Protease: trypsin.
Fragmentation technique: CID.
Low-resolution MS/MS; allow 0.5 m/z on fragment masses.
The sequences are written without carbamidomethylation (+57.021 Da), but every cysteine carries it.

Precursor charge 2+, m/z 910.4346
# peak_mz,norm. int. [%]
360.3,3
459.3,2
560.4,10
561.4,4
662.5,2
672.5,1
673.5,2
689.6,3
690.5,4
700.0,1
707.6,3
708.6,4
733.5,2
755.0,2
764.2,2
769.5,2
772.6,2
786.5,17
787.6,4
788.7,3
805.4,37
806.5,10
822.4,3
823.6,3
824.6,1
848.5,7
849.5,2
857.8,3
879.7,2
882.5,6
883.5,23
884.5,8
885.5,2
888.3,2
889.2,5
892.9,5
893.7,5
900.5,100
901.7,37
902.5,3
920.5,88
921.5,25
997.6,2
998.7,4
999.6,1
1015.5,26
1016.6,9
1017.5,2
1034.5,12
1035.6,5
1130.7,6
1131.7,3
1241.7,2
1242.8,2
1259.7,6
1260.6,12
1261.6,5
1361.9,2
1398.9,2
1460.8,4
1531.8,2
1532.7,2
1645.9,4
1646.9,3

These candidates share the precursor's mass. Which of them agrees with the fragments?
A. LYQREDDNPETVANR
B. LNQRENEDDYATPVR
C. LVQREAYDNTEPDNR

It's A: LYQREDDNPETVANR.

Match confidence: very high
Fragment ions:
360.3,y3 +ANR
459.3,y4 +V
560.4,y5 +T
689.6,y6 +E
786.5,y7 +P
900.5,y8 +N
1015.5,y9 +D
1259.7,y11 +ED
708.6,y12(2+) +R
561.4,b4
690.5,b5 +E
805.4,b6 +D
920.5,b7 +D
1034.5,b8 +N
1260.6,b10 +PE
1460.8,b12 +TV
1531.8,b13 +A
1645.9,b14 +N
823.6,b14(2+)
882.5,y8-H2O
883.5,y8-NH3
997.6,y9-H2O
806.5,b6 iso1
884.5,y8-NH3 iso1
921.5,b7 iso1
1016.6,y9 iso1
1035.6,b8 iso1
1261.6,b10 iso1
1532.7,b13 iso1
1646.9,b14 iso1